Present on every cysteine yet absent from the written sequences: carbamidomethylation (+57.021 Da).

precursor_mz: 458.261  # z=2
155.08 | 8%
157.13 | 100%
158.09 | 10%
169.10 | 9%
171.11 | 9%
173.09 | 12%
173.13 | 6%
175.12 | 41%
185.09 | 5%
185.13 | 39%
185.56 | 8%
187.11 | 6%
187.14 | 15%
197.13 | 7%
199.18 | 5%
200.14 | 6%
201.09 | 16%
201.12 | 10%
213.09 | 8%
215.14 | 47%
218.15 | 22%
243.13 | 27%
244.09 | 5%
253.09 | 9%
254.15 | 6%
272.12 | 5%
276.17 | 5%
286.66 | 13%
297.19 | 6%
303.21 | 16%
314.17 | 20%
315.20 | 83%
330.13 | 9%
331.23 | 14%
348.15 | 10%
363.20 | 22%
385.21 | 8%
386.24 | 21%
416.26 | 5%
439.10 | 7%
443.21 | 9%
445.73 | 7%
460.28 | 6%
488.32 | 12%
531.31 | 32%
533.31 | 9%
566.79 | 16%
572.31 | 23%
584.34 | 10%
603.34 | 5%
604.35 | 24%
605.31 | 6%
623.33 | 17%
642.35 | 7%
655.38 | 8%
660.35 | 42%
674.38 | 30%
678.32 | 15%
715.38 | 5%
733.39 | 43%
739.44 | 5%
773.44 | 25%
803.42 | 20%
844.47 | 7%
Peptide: AALEAELAK
Chance of being right: 99%
PTMs: none
Explained intensity: 17%
Backbone bonds with an ion: 7 of 8
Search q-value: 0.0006
Source protein: OmpA domain protein (SPO3171, Q5LNN2)
Species: Ruegeria pomeroyi
Precursor neutral mass: 914.507 Da
Order taken from the database: A8-K9
Peaks accounted for: y2-H2O at 200.14 | y2-NH3 at 201.12 | y2 at 218.15 | y3 at 331.23 | b4 at 385.21 | y4 at 460.28 | y5 at 531.31 | y6-H2O at 642.35 | y6 at 660.35 | y7 at 773.44 | y8 at 844.47

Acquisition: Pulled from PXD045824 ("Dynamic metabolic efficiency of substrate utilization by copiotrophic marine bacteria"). Species listed for the study: Alteromonas macleodii and Ruegeria pomeroyi DSS-3. Sample conditions: strain: DSS-3; material: cells; medium: acetate. Proteins were subjected to digestion with trypsin. The peptides were measured on Orbitrap Fusion.